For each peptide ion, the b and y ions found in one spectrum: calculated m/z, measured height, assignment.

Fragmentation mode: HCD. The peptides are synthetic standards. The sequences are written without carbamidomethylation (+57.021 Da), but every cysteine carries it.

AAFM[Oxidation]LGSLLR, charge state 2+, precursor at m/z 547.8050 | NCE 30
  (143.081) 80 = b2
  (175.119) 180 = y1
  (288.203) 70 = y2
  (290.150) 210 = b3
  (401.287) 40 = y3
  (403.234) 170 = y7 2+
  (437.185) 180 = b4
  (476.768) 680 = y8 2+
  (488.319) 110 = y4
  (512.286) 50 = y9 2+
  (545.341) 1000 = y5
  (550.269) 60 = b5
  (658.425) 800 = y6
  (805.460) 380 = y7
  (952.528) 160 = y8

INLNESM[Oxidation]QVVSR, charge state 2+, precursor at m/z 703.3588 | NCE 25
  (175.119) 104 = y1
  (228.134) 1000 = b2
  (262.151) 537 = y2
  (341.218) 239 = b3
  (361.219) 522 = y3
  (455.261) 90 = b4
  (460.288) 164 = y4
  (533.253) 75 = y9 2+
  (584.304) 149 = b5
  (588.346) 119 = y5
  (589.795) 537 = y10 2+
  (646.817) 254 = y11 2+
  (735.382) 164 = y6
  (818.371) 45 = b7
  (822.414) 657 = y7
  (946.430) 45 = b8
  (951.456) 507 = y8
  (1045.498) 104 = b9
  (1065.499) 836 = y9
  (1144.567) 90 = b10
  (1178.583) 448 = y10
  (1292.626) 75 = y11

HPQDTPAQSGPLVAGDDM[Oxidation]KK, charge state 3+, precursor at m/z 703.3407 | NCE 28
  (147.113) 87 = y1
  (235.119) 304 = b2
  (338.656) 87 = b6 2+
  (374.175) 130 = b7 2+
  (390.681) 130 = y7 2+
  (422.243) 87 = y3
  (438.204) 130 = b8 2+
  (440.216) 87 = y8 2+
  (481.720) 43 = b9 2+
  (510.231) 130 = b10 2+
  (537.270) 87 = y4
  (545.284) 652 = y10 2+
  (558.757) 261 = b11 2+
  (573.795) 217 = y11 2+
  (579.252) 261 = b5
  (615.299) 174 = b12 2+
  (617.311) 174 = y12 2+
  (652.297) 87 = y5
  (664.833) 130 = b13 2+
  (700.352) 43 = b14 2+
  (709.319) 609 = y6
  (747.342) 261 = b7
  (765.385) 87 = y15 2+
  (780.356) 1000 = y7
  (815.909) 43 = y16 2+
  (873.422) 43 = y17 2+
  (875.401) 304 = b8
  (879.424) 478 = y8
  (937.452) 130 = y18 2+
  (962.433) 174 = b9
  (985.978) 130 = y19 2+
  (992.508) 130 = y9
  (1019.454) 652 = b10
  (1089.561) 261 = y10
  (1146.582) 87 = y11
  (1229.591) 87 = b12
  (1233.614) 130 = y12

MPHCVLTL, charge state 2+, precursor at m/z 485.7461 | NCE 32
  (132.102) 770 = y1
  (229.101) 40 = b2
  (233.150) 1000 = y2
  (263.599) 30 = b4 2+
  (313.133) 60 = b5 2+
  (346.234) 10 = y3
  (366.159) 200 = b3
  (369.675) 20 = b6 2+
  (420.199) 60 = b7 2+
  (526.190) 340 = b4
  (625.258) 650 = b5
  (738.343) 390 = b6
  (839.390) 70 = b7

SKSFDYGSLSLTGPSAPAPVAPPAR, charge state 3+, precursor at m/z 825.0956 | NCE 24
  (216.134) 20 = b2
  (220.634) 20 = y4 2+
  (354.214) 290 = y7 2+
  (438.259) 190 = y9 2+
  (440.262) 180 = y4
  (473.777) 30 = y10 2+
  (511.299) 70 = y5
  (565.262) 30 = b5
  (565.819) 140 = y12 2+
  (594.330) 80 = y13 2+
  (610.367) 20 = y6
  (643.817) 20 = b12 2+
  (644.854) 20 = y14 2+
  (672.328) 20 = b13 2+
  (701.396) 10 = y15 2+
  (707.420) 340 = y7
  (720.854) 20 = b14 2+
  (728.325) 30 = b6
  (764.370) 20 = b15 2+
  (778.457) 50 = y8
  (799.888) 80 = b16 2+
  (872.378) 10 = b8
  (875.510) 1000 = y9
  (883.933) 30 = b18 2+
  (946.547) 50 = y10
  (985.463) 40 = b9
  (1017.513) 20 = b21 2+
  (1033.579) 30 = y11
  (1072.495) 30 = b10
  (1130.632) 80 = y12
  (1185.579) 50 = b11
  (1187.653) 50 = y13
  (1286.626) 80 = b12
  (1288.701) 20 = y14
  (1343.648) 70 = b13
  (1598.770) 80 = b16
  (1766.859) 20 = b18

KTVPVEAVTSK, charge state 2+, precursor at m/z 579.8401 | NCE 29
  (147.113) 50 = y1
  (230.150) 110 = b2
  (234.145) 90 = y2
  (329.218) 300 = b3
  (335.193) 120 = y3
  (415.735) 150 = y8 2+
  (434.261) 40 = y4
  (465.269) 80 = y9 2+
  (505.298) 70 = y5
  (634.341) 60 = y6
  (654.382) 20 = b6
  (725.419) 20 = b7
  (733.409) 40 = y7
  (824.488) 30 = b8
  (830.462) 1000 = y8
  (925.535) 20 = b9
  (929.530) 220 = y9
  (1012.567) 50 = b10
  (1030.578) 240 = y10